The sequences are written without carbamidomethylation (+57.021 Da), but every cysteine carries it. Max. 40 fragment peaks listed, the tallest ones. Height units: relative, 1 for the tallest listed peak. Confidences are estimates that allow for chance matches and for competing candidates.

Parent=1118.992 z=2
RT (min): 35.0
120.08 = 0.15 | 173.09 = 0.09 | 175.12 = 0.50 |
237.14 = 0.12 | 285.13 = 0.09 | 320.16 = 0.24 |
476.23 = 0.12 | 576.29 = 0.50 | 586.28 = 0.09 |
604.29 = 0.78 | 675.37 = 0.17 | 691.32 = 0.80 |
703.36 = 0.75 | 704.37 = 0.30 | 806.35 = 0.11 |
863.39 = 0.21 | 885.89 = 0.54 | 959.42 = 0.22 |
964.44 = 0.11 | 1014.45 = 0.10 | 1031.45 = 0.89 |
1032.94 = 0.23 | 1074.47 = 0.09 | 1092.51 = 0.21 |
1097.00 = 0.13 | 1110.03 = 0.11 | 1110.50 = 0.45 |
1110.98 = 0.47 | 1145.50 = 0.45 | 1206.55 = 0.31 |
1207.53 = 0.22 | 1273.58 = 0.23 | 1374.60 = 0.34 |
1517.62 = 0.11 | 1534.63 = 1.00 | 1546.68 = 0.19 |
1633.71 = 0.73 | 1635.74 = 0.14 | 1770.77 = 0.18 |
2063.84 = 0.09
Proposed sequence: TAFFHVCTQNPQDSQWDR (confidence 99%)
Mods: only the fixed ones; Theoretical neutral mass: 2235.9756 Da; Bond coverage: 14 of 17; Protein match: Cyclic GMP-AMP synthase (CGAS, Q8N884); Position in protein: 440-457; Neutral mass: 2235.969 Da
Marked peaks: 120.08 is F immonium, 173.09 is b2, 175.12 is y1, 237.14 is int(HV), 285.13 is int(FH), 320.16 is b3, 476.23 is y3, 576.29 is a5, 586.28 is b5-H2O, 604.29 is b5, 675.37 is a6, 691.32 is y5, 703.36 is b6, 806.35 is y6, 863.39 is b7, 885.89 is y14++, 959.42 is y15++, 964.44 is b8, 1031.45 is y8, 1074.47 is b9-H2O, 1092.51 is b9, 1110.50 is precursor-NH3++, 1145.50 is y9, 1206.55 is b10, 1374.60 is y11, 1517.62 is y12-NH3, 1534.63 is y12, 1546.68 is b13, 1633.71 is b14, 1770.77 is y14

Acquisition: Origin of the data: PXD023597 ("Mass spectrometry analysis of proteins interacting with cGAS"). The sample was taken from Homo sapiens. Proteins were proteolysed with trypsin. Instrument: LTQ Orbitrap Elite (fragmentation by HCD).